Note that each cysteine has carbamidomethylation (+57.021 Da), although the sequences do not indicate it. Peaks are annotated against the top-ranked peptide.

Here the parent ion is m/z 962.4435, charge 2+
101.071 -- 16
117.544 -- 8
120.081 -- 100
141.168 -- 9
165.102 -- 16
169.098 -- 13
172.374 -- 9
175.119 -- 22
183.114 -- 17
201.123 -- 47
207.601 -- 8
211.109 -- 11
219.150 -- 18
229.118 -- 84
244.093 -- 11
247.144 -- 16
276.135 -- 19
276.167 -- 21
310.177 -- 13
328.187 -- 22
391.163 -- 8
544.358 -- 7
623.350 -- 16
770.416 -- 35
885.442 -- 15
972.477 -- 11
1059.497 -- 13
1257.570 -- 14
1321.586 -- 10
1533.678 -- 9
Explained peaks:
y1 +R: 175.119
y2 +T: 276.167
y5 +SFI: 623.350
y6 +F: 770.416
y7 +D: 885.442
y8 +S: 972.477
y9 +S: 1059.497
y11 +DM[Oxidation]: 1321.586
b2 +EV: 229.118
b3 +V: 328.187
y11-CH4SO: 1257.570
b2-H2O: 211.109
b3-H2O: 310.177
a2: 201.123
int VF-CO: 219.150
int QD: 244.093
int VF: 247.144
int FQ: 276.135
int FQD: 391.163
Imm-Q: 101.071
Imm-F: 120.081
Rank 1: EVVFQDM[Oxidation]SSDFSFITR
Confidence: almost certain
Other possibilities: nothing close
PTMs: oxidation on M7; Precursor error: +0.2 ppm; Protein match: Large ribosomal subunit protein bL31B (rpmE2, Q0K929); Protein positions: 11-26; Organism: Cupriavidus necator; Neutral mass: 1922.872 Da

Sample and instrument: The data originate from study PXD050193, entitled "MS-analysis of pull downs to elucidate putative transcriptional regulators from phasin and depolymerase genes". The material is from Cupriavidus necator H16. Promoter pull-down assays with crude protein extracts of a Ralstonia eutropha (Cupriavidus necator) H16-derived PHA copolymer-producing strain were used to find putative transcriptional regulators of the phasin gene phaP1 and the depolymerase genes phaZ3 and phaZ5. Extracts came from the growth phase (24 h, basal PHA) and the PHA-accumulation phase (72 h) on canola oil. Sample details: strain: Re2058/pCB113 (derived from H16); material: promoter pull-down eluate from crude protein extract; medium: mineral salts medium with canola oil and urea; treatment: promoter DNA pull-down. For digestion, trypsin was used. Instrument: Q Exactive HF. The peak lists were processed by MaxQuant, which moves fragments of known charge to their 1+ m/z.